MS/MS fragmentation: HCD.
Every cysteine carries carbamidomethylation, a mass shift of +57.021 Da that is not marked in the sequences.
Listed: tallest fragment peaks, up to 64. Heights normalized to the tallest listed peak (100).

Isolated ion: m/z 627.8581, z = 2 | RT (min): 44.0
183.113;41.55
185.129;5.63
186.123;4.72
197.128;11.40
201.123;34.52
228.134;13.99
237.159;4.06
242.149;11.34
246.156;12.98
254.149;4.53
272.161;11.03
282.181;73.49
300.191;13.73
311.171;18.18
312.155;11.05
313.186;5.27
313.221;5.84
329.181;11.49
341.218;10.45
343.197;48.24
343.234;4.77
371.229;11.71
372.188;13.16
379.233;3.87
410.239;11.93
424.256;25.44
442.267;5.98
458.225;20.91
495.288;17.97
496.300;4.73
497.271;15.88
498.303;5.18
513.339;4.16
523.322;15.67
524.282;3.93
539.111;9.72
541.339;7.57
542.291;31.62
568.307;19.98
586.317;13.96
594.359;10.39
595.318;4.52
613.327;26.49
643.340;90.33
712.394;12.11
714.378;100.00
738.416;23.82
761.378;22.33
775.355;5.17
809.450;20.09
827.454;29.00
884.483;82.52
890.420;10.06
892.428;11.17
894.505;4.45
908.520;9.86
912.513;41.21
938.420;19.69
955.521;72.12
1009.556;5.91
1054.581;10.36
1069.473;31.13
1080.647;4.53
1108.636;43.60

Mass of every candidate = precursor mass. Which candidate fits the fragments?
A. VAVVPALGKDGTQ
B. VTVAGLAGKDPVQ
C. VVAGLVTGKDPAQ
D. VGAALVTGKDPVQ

It's B: VTVAGLAGKDPVQ. Matches among the b and y ions: 1 for A, 15 for B, 1 for C and 8 for D.

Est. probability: 99%
What each peak is: y3+ = 343.197, y4+ = 458.225, y5+ = 586.317, y6+ = 643.340, y7+ = 714.378, y8+ = 827.454, y9+ = 884.483, y10+ = 955.521, y11+ = 1054.581, b2+ = 201.123, b3+ = 300.191, b4+ = 371.229, b6+ = 541.339, b10+ = 912.513, b12+ = 1108.636, y2-H2O+ = 228.134, y5-H2O+ = 568.307, y8-H2O+ = 809.450, b2-H2O+ = 183.113, b3-H2O+ = 282.181, b5-H2O+ = 410.239, b6-H2O+ = 523.322, b7-H2O+ = 594.359, b10-H2O+ = 894.505, a4+ = 343.234, a6+ = 513.339, a12+ = 1080.647, internal LA = 185.129, internal GK = 186.123, internal PV = 197.128, internal AGL = 242.149, internal TVA-H2O = 254.149, internal TVA = 272.161, internal DPV = 312.155, internal AGLA = 313.186, internal TVAG = 329.181, internal VAGL = 341.218, internal AGKD = 372.188